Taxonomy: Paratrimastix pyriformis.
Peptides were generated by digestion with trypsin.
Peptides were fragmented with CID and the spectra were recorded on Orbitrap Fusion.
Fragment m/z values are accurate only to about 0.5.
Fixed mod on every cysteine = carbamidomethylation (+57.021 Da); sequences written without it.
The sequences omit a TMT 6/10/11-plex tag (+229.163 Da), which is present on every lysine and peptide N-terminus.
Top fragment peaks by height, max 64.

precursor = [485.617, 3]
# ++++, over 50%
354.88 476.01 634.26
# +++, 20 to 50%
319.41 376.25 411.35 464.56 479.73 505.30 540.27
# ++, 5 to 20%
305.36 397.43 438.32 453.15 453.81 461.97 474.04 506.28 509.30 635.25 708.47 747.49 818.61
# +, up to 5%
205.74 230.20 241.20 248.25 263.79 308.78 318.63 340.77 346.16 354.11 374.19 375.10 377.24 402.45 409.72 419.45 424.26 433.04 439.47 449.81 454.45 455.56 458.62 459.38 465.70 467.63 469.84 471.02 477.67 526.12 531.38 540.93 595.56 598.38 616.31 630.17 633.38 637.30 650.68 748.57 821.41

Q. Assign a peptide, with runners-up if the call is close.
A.
- AHAQALEEK (prob. 99%)

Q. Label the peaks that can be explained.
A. 354.88 (b5²⁺); 476.01 (b7²⁺); 634.26 (y3); 411.35 (b6²⁺); 319.41 (b4²⁺); 505.30 (y2); 479.73 (p-H2O³⁺); 376.25 (y1); 540.27 (b8²⁺); 747.49 (y4); 438.32 (b2); 509.30 (b3 or y7²⁺); 635.25 (y3 13C); 818.61 (y5); 506.28 (y2 13C); 708.47 (b5); 637.30 (b4); 616.31 (y3-H2O); 374.19 (y4²⁺); 377.24 (y1 13C); 439.47 (b2 13C); 821.41 (b6); 748.57 (y4 13C)

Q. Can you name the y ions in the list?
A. y1, y2, y3, y4 and y5.

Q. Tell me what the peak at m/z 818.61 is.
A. The ion y5 gives the peak at m/z 818.61; it corresponds to the last 5 residues (ALEEK), charge 1+.

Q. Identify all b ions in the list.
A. b2, b4, b5, b6, b7 and b8.

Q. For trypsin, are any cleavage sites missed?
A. Zero missed sites.